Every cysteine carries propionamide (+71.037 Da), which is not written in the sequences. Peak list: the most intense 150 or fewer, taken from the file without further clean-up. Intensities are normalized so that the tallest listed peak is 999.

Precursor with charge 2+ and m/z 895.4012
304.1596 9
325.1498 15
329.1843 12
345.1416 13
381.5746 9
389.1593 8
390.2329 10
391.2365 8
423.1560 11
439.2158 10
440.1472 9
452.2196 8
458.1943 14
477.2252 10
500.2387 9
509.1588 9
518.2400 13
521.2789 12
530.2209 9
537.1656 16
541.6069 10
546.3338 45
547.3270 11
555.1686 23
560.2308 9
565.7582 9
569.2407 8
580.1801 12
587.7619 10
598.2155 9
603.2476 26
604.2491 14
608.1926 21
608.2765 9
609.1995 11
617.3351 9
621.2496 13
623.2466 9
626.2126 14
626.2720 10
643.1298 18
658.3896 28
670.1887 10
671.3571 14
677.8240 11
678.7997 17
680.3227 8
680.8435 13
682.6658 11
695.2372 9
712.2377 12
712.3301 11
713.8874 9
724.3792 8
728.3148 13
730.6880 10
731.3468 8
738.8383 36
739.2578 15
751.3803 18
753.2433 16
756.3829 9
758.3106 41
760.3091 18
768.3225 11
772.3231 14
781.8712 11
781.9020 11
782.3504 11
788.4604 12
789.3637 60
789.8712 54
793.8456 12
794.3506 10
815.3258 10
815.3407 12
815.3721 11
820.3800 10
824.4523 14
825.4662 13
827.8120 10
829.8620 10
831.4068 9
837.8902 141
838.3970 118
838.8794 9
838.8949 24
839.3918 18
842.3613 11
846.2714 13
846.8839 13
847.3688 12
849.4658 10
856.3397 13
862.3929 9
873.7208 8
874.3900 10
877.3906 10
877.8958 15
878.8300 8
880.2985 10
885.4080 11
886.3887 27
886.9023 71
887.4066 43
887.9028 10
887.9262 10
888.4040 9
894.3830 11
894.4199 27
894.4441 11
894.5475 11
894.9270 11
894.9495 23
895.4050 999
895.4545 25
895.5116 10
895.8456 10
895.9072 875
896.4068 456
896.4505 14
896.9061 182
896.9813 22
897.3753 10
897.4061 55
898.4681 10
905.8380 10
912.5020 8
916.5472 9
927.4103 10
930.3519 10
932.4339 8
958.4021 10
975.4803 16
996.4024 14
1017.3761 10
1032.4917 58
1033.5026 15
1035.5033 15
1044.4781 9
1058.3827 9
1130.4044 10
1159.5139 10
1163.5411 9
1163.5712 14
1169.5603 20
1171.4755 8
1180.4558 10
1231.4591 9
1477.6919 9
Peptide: DPTGSYHGDSDLQLER
Estimated confidence: secure
Also possible: none close
PTMs: none | Chemical formula: C74H112N22O30 | Share of listed intensity explained: 39% | Observed mass: 1788.788 Da | Specificity: one end was not made by the enzyme
Fragment matches: 304.1596 = y2, 458.1943 = b5, 603.2476 = b6-H2O, 604.2491 = b6-H2O iso1, 621.2496 = b6, 623.2466 = b12^2, 658.3896 = y5, 738.8383 = y13^2, 756.3829 = y6-NH3, 758.3106 = b7, 789.3637 = y14^2, 789.8712 = y14^2 iso1, 815.3258 = b8, 837.8902 = y15^2, 838.3970 = y15^2 iso1, 838.8949 = y15^2 iso2, 839.3918 = y15^2 iso3, 886.3887 = parent-H2O^2, 886.9023 = parent-NH3^2, 887.4066 = parent-NH3^2 iso1, 887.9028 = parent-NH3^2 iso2, 888.4040 = parent-NH3^2 iso3, 895.4050 = parent^2, 930.3519 = b9, 975.4803 = y8, 1017.3761 = b10, 1032.4917 = y9, 1033.5026 = y9 iso1, 1169.5603 = y10

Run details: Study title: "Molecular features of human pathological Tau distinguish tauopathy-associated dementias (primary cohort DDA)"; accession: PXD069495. The sample under study is from Homo sapiens. Recorded for this sample: material: cerebral cortex; clinical group: Alzheimer disease; extract: sarkosyl-insoluble fraction. Peptides were produced with trypsin as the protease. Instrument used: timsTOF Pro.